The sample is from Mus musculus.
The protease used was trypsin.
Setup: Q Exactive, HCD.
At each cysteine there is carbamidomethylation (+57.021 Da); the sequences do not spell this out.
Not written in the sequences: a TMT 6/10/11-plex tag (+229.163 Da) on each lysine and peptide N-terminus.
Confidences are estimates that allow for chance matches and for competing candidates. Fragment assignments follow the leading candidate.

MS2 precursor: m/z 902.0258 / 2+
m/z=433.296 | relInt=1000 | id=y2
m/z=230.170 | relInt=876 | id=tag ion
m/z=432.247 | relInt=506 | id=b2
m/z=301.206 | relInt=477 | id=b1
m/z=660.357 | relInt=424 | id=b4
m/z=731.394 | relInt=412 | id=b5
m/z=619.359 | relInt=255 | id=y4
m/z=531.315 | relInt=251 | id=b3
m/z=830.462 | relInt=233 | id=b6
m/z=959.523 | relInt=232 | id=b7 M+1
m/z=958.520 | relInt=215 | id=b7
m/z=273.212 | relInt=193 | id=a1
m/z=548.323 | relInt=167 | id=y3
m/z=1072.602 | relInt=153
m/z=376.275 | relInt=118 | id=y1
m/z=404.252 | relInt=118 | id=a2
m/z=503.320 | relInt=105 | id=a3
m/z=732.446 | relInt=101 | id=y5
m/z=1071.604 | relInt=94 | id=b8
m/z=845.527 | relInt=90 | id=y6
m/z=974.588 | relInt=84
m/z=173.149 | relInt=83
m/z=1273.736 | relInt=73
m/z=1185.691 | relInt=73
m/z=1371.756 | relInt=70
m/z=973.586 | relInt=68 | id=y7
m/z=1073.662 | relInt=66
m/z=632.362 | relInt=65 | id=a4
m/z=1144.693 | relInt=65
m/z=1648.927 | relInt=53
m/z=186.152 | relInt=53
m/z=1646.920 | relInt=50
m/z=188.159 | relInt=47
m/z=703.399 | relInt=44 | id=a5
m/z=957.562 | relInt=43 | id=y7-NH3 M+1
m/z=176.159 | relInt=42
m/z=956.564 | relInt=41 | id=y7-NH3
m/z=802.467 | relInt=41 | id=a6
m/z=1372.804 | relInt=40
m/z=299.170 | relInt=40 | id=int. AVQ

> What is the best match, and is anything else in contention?
AMVEAVQLIADGK
Probability: 0.99

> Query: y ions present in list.
y1, y2, y3, y4, y5, y6 and y7.

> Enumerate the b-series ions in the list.
b1, b2, b3, b4, b5, b6, b7 and b8.

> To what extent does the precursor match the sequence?
With a calculated m/z of 902.0262, the error comes to -0.4 ppm.

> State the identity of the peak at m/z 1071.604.
m/z 1071.604 is b8: the first 8 residues (AMVEAVQL), charge 1+.